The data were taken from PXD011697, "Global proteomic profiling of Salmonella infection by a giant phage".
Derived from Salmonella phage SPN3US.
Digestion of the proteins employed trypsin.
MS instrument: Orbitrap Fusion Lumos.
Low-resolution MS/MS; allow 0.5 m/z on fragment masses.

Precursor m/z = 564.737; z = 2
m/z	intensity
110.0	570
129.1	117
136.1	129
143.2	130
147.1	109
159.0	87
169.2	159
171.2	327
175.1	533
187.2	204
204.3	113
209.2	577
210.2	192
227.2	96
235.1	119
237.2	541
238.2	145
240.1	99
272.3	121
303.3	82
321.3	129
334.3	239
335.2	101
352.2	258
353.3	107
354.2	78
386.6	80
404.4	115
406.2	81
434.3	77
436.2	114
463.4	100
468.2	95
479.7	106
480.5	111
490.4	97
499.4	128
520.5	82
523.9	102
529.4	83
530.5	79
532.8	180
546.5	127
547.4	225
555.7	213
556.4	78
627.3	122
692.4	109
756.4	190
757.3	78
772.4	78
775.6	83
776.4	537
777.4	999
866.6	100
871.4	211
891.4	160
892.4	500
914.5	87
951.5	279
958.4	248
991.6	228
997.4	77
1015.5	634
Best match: IGSDEM[Oxidation]W[Trp->Kynurenin]DR
Match confidence: probable, 90%
Mods: oxidation on M6 and oxidation to kynurenine on W7 | Molecular formula: C45H69N13O19S | Bond coverage: 6 of 8 | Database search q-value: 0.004 | Observed mass: 1127.459 Da
Peak identities:
- a2, 143.2
- b2, 171.2
- y1, 175.1
- b3-H2O, 240.1
- y6(2+), 436.2
- y7(2+), 479.7
- precursor-H2O(2+), 555.7
- y4, 627.3
- y5, 756.4
- y5 isotope, 757.3
- y6, 871.4
- y7, 958.4
- y8-H2O, 997.4
- y8, 1015.5